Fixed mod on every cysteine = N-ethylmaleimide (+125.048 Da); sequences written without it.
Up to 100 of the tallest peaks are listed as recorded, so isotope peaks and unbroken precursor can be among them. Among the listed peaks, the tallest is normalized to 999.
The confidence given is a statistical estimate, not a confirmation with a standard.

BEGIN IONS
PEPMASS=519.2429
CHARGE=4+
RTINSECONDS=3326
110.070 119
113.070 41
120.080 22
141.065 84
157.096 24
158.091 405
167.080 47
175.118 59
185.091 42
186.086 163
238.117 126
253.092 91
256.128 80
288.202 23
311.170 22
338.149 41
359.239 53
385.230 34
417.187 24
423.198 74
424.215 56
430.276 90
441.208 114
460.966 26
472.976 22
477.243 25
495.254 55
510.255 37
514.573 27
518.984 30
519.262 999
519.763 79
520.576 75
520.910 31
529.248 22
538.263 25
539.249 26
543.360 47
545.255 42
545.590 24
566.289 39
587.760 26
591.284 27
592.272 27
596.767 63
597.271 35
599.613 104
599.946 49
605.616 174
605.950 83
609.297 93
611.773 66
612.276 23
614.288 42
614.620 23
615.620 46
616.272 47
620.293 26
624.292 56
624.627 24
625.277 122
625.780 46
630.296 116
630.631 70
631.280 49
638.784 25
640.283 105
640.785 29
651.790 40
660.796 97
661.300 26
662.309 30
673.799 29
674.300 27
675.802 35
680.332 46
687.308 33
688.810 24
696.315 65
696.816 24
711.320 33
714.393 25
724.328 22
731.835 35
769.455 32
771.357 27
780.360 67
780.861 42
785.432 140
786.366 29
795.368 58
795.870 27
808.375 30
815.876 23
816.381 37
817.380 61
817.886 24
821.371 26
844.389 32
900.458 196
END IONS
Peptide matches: not identified
Observed mass: 2072.942 Da

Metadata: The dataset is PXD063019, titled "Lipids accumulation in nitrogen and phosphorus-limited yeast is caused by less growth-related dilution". Species listed for the study: Yarrowia lipolytica and Rhodotorula toruloides. Sample details: strain: IFO0880; material: cells; method: label-free data-dependent acquisition, Orbitrap Fusion Lumos. Protein digestion was performed with trypsin. Fragmentation method: HCD.